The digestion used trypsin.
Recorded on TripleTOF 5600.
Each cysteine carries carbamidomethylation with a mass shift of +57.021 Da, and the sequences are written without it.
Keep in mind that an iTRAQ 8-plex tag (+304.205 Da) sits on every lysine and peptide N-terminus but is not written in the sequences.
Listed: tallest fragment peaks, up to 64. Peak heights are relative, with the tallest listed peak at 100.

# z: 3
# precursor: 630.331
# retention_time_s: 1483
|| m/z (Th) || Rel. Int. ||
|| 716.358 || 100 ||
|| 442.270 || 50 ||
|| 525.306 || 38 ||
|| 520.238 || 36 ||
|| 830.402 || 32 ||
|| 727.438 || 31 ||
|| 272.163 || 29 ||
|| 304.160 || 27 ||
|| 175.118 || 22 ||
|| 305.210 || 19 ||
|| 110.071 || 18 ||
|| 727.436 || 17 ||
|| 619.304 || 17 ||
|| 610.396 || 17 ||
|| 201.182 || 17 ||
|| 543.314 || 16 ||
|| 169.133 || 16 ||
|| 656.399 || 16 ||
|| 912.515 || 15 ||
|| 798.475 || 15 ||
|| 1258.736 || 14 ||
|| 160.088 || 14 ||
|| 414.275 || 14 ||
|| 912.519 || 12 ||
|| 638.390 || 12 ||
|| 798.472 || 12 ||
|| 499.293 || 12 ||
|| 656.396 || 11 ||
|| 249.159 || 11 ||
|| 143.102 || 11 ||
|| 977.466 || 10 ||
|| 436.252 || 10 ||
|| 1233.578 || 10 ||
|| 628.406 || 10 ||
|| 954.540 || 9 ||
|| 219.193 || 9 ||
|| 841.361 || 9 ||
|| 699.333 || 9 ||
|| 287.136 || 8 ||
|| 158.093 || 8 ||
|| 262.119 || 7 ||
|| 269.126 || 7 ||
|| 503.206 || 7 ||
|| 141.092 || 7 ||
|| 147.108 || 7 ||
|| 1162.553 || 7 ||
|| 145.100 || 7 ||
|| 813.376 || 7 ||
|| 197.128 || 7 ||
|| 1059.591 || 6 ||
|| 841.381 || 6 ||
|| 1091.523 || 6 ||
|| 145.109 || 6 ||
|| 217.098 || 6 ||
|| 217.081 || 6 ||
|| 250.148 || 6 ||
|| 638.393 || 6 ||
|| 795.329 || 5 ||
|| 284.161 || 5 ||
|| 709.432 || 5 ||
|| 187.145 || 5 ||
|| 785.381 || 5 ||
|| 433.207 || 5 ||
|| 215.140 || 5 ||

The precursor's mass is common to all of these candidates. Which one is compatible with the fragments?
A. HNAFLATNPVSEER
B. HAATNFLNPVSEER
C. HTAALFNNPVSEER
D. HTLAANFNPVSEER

The answer is D, HTLAANFNPVSEER.

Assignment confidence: almost certain
Peaks accounted for: 110.071 Imm-H; 158.093 y1-NH3; 169.133 PV-CO internal; 175.118 y1; 187.145 TL-CO internal; 197.128 PV internal; 215.140 TL internal; 217.081 SE internal; 262.119 NF internal; 272.163 b2^2; 284.161 PVS internal; 287.136 y2-NH3; 304.160 y2; 305.210 tag ion; 414.275 a1; 433.207 y3; 442.270 b1; 503.206 y4-NH3; 520.238 y4; 525.306 b2-H2O; 543.314 b2; 619.304 y5; 628.406 a3; 638.393 b3-H2O; 656.399 b3; 699.333 y6-NH3; 709.432 b4-H2O; 716.358 y6; 727.438 b4; 798.475 b5; 813.376 y7-NH3; 830.402 y7; 912.519 b6; 977.466 y8; 1059.591 b7; 1091.523 y9; 1162.553 y10; 1233.578 y11